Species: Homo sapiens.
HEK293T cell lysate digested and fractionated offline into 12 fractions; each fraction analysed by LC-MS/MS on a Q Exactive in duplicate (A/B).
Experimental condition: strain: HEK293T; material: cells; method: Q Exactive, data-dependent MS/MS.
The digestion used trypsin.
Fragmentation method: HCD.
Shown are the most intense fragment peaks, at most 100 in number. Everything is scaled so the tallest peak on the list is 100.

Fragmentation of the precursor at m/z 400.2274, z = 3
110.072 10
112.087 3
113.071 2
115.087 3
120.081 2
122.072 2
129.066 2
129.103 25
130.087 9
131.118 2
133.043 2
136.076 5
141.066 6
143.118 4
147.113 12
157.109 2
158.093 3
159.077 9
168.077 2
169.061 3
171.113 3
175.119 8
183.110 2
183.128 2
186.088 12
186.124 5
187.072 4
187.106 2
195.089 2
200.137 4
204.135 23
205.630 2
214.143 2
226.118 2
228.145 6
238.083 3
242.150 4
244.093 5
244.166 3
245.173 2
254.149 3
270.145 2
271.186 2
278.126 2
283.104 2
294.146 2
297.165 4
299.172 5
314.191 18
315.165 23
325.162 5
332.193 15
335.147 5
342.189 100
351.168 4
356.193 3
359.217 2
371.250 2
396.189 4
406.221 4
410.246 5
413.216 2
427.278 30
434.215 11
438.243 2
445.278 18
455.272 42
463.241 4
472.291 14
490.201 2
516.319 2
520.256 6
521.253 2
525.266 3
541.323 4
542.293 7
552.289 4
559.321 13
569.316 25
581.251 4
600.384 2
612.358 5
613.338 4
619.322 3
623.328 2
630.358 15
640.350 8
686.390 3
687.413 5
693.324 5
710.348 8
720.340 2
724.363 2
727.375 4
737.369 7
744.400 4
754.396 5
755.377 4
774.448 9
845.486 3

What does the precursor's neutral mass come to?
Result 1197.660 Da; calc: (m/z − 1.00728) × 3.

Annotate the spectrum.
112.087  imm. R-17
129.103  y1-18
130.087  y1-17
147.113  y1
158.093  internal-AN-28
186.088  internal-AN
186.124  y2-18
187.106  y2-17
204.135  y2
228.145  b2
242.150  internal-LQ
299.172  internal-ANI
314.191  a3
315.165  y3-17
325.162  b3-17
332.193  y3
342.189  b3
356.193  internal-NLQ
413.216  internal-ANIN
427.278  a4
438.243  b4-17
445.278  y4
455.272  b4
541.323  a5
542.293  y5-17
552.289  b5-17
559.321  y5
569.316  b5
612.358  a6
623.328  b6-17
630.358  y6
640.350  b6
727.375  y7-17
737.369  b7-17
744.400  y7
754.396  b7

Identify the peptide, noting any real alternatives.
#1 RANINANLQGK	0.99

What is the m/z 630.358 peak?
The ion y6 gives the peak at m/z 630.358; it corresponds to the last 6 residues (ANLQGK), charge 1+.

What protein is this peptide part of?
RPA-related protein RADX (RADX, Q6NSI4), residues 661 to 671.